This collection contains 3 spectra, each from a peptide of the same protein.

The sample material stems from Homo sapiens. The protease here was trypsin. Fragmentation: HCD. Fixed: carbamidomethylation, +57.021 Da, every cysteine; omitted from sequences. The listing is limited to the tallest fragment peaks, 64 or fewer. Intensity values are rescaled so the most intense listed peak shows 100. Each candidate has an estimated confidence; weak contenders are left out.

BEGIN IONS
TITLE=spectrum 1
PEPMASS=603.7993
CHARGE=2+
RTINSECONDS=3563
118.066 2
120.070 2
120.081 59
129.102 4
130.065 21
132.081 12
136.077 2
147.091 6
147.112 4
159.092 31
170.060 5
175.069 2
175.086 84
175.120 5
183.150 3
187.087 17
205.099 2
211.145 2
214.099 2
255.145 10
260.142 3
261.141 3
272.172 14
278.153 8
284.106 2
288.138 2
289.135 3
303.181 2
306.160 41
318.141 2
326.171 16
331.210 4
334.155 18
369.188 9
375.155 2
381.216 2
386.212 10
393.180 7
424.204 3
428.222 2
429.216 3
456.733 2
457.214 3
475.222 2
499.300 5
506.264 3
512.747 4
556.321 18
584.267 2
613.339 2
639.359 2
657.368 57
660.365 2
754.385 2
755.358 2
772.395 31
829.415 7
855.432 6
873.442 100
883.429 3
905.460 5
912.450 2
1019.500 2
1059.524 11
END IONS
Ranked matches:
* FWTDTGINPR, confident
Ion assignments:
* 873.442 = y8
* 120.081 = immonium F
* 657.368 = y6
* 306.160 = a2
* 159.092 = immonium W
* 772.395 = y7
* 556.321 = y5
* 334.155 = b2
* 272.172 = y2
* 1059.524 = y9
* 255.145 = y2-17
* 386.212 = y3
* 369.188 = y3-17
* 855.432 = y8-18
* 175.120 = y1
* 499.300 = y4
* 428.222 = y8-18^2
* 639.359 = y6-18
* 754.385 = y7-18

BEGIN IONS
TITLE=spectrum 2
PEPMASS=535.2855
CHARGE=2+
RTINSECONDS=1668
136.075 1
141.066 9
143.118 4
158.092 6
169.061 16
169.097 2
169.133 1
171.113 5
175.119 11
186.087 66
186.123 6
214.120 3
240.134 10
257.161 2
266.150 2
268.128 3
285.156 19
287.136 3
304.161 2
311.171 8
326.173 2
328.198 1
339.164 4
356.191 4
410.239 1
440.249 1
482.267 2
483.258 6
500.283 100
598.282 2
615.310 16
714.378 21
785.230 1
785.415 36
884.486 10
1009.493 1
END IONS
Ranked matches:
* ANVAVDPVER, confident
Ion assignments:
* 500.283 = y4
* 186.087 = b2
* 785.415 = y7
* 714.378 = y6
* 285.156 = b3
* 615.310 = y5
* 169.061 = b2-17
* 175.119 = y1
* 884.486 = y8
* 483.258 = y4-17
* 158.092 = a2
* 186.123 = int(NV-28)
* 171.113 = int(VA)
* 356.191 = b4
* 143.118 = int(VA-28)
* 339.164 = b4-17
* 268.128 = b3-17
* 287.136 = y2-17
* 214.120 = int(NV)
* 598.282 = y5-17
* 257.161 = a3
* 482.267 = y4-18
* 326.173 = int(PVE)
* 304.161 = y2
* 328.198 = a4

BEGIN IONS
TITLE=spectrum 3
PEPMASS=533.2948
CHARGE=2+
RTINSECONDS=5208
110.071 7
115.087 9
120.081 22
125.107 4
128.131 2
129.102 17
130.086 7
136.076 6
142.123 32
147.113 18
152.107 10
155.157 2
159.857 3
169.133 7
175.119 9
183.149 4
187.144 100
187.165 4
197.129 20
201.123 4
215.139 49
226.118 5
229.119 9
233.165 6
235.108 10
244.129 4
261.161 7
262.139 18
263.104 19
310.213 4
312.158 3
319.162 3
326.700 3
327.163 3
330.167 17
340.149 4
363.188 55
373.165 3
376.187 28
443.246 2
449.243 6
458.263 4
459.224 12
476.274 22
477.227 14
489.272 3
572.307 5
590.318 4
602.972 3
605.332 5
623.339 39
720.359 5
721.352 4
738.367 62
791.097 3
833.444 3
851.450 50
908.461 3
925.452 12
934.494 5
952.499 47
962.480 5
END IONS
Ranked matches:
* ITIDFLTDK, confident
Ion assignments:
* 187.144 = a2
* 738.367 = y6
* 363.188 = y3
* 851.450 = y7
* 215.139 = b2
* 952.499 = y8
* 623.339 = y5
* 376.187 = int(IDF)
* 120.081 = immonium F
* 476.274 = y4
* 197.129 = b2-18
* 263.104 = int(DF)
* 147.113 = y1
* 262.139 = y2
* 330.167 = int(TID)
* 129.102 = y1-18
* 235.108 = int(DF-28)
* 229.119 = int(ID)
* 130.086 = y1-17
* 261.161 = int(FL)
* 233.165 = int(FL-28)
* 934.494 = y8-18
* 720.359 = y6-18
* 572.307 = b5-18
* 605.332 = y5-18
* 244.129 = y2-18
* 201.123 = int(ID-28)
* 310.213 = b3-18
* 590.318 = b5
* 458.263 = y4-18
* 312.158 = int(TID-18)
* 833.444 = y7-18
* 489.272 = int(IDFL)
* 443.246 = b4

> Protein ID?
Pro-epidermal growth factor (EGF, P01133).

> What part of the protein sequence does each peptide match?
ANVAVDPVER (161-170), FWTDTGINPR (613-622), ITIDFLTDK (647-655).

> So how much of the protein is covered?
Together they cover 29 out of 1207 residues (2%).